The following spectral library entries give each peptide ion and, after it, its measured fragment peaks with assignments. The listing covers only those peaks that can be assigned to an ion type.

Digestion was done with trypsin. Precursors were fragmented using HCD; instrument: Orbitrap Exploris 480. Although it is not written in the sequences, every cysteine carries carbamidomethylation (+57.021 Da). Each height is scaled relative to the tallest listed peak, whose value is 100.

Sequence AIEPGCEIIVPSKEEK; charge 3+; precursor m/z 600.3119
102.055 8 E immonium
129.102 19 y(1)-H2O
130.086 5 y(1)-NH3
147.113 14 y(1)
157.133 100 a(2)
185.128 53 b(2)
258.144 4 y(2)-H2O
276.155 6 y(2)
314.171 7 b(3)
315.112 6 internal-PGC
347.102 5 internal-GCE
359.192 11 y(6)++
397.208 8 internal-IEPG
442.230 3 internal-PSKE
444.154 14 internal-EPGC
495.925 6 y(13)+++
557.238 16 internal-PGCEI
571.273 5 internal-PSKEE
670.325 17 internal-PGCEII
694.858 9 y(12)++
699.367 5 y(6)-H2O
717.377 75 y(6)
743.384 62 y(13)++
798.900 19 y(14)-H2O++
807.905 9 y(14)++
816.446 26 y(7)
870.401 3 b(8)
929.529 26 y(8)
1042.614 10 y(9)
1171.654 6 y(10)
Confidence: 0.99

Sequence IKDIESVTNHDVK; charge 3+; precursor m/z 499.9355
110.071 28 H immonium
129.102 100 y(1)-H2O
130.087 8 y(1)-NH3
147.113 18 y(1)
246.181 21 y(2)
462.242 10 y(12)+++
612.313 7 y(5)
626.813 7 b(11)++
628.808 17 y(11)++
684.346 7 y(12)-NH3++
692.859 19 y(12)++
713.353 22 y(6)
899.460 10 y(8)
1028.492 8 y(9)
Confidence: 0.99